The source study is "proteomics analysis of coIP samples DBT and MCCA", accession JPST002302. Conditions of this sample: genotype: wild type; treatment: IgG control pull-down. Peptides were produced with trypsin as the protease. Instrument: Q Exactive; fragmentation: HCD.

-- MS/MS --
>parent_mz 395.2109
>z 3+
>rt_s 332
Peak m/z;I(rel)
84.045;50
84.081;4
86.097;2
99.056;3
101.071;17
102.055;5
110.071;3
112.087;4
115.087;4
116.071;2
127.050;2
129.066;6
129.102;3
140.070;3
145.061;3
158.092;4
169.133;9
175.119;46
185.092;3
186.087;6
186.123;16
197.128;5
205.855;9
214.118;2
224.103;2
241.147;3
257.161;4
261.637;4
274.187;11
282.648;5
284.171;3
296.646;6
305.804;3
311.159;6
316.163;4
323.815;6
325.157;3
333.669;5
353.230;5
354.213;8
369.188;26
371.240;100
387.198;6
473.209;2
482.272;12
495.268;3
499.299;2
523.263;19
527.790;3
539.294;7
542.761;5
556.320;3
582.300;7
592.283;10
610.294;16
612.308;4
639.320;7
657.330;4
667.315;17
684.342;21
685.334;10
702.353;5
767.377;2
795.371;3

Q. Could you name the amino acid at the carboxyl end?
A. R = arginine.

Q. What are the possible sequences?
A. ETRPGSGQPVR (99%)

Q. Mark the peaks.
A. 84.045 immonium E-H2O; 101.071 immonium Q; 102.055 a1; 112.087 immonium R-NH3; 127.050 int GS-H2O; 145.061 int GS; 158.092 y1-NH3; 169.133 int PV-CO; 175.119 y1; 186.087 int GQ; 186.123 y3 2+; 197.128 int PV; 257.161 y2-NH3; 274.187 y2; 353.230 y3-H2O; 354.213 y3-NH3; 369.188 b3-H2O; 371.240 y3; 387.198 b3; 482.272 y4-NH3; 499.299 y4; 523.263 b5-H2O; 527.790 y10 2+; 539.294 y5-NH3; 556.320 y5; 610.294 b6-H2O; 667.315 b7-H2O; 795.371 b8-H2O

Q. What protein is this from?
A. Putative protein-lysine deacylase ABHD14B (Abhd14b, Q8VCR7), residues 22 to 32.

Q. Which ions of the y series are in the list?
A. y1, y2, y3, y4, y5 and y10.

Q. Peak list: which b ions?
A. b3.